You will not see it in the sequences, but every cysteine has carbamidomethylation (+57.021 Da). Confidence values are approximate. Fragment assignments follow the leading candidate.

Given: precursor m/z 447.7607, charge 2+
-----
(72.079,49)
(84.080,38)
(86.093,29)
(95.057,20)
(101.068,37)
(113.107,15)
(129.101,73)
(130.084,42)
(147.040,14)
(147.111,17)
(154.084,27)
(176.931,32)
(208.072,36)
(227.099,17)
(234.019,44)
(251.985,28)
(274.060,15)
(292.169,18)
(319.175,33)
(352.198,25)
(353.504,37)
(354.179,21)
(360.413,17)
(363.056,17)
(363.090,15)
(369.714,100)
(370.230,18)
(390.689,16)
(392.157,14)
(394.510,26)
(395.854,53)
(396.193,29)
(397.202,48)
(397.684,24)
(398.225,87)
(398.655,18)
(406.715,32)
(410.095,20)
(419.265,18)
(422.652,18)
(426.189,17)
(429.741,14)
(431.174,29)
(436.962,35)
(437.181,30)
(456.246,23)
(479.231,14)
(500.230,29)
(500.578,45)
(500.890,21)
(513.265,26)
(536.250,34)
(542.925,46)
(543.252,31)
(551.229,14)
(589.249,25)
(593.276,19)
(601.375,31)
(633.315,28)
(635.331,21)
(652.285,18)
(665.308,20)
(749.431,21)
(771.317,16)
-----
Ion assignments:
147.11	y(1)
601.38	y(5)
369.71	y(6)++
398.23	y(7)++
536.25	b(5)
635.33	b(6)
130.08	y(1)-NH3
129.10	a(2)
479.23	internal HNQV
72.08	imm. V
84.08	imm. K-NH3
86.09	imm. L/I
Peptide call: VGHNQVLK
Match confidence: 98%
Chemical formula: C39H67N13O11
Monoisotopic mass: 893.5083 Da
Neutral mass: 893.507 Da

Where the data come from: Source organism: Morus alba. Experimental condition: material: suspension culture cells; extract: total protein, phenol extraction, tryptic digest; time: 72 h. The sample was digested using trypsin. Instrument = 6550 iFunnel Q-TOF LC/MS; fragmentation = CID.